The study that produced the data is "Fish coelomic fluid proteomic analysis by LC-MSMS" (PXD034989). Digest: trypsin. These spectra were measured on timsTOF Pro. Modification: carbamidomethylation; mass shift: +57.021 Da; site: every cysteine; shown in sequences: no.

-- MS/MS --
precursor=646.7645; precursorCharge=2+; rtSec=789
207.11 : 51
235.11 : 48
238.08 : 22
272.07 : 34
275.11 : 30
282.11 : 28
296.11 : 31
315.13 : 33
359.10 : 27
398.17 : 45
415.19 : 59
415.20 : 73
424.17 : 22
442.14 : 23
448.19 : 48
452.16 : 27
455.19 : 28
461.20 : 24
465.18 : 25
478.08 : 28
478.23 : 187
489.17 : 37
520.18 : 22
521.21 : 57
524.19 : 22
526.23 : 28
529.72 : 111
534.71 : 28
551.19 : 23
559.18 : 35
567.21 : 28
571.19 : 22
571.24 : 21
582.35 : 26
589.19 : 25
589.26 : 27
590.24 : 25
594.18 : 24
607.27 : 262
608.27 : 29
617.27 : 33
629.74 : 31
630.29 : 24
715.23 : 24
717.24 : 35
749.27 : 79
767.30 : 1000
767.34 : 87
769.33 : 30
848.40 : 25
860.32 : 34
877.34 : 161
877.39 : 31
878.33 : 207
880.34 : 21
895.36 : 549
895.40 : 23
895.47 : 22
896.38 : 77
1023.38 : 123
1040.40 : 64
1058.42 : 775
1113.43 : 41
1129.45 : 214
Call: YAYQCESTDR - 99%
Mods: only the fixed ones
Elemental formula: C53H77N15O21S
Monoisotopic mass: 1291.5139 Da
Mass error: +0.4 ppm
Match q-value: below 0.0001
Measured neutral mass: 1291.514 Da
Peaks accounted for:
207.11,a2
235.11,b2
398.17,b3
448.19,y7²⁺
452.16,int. YQC
461.20,y4-NH3
478.23,y4
521.21,y8-NH3²⁺
526.23,b4
529.72,y8²⁺
589.26,y5-H2O
590.24,y5-NH3
607.27,y5
767.30,y6
877.34,y7-H2O
878.33,y7-NH3
895.36,y7
1040.40,y8-H2O
1058.42,y8
1129.45,y9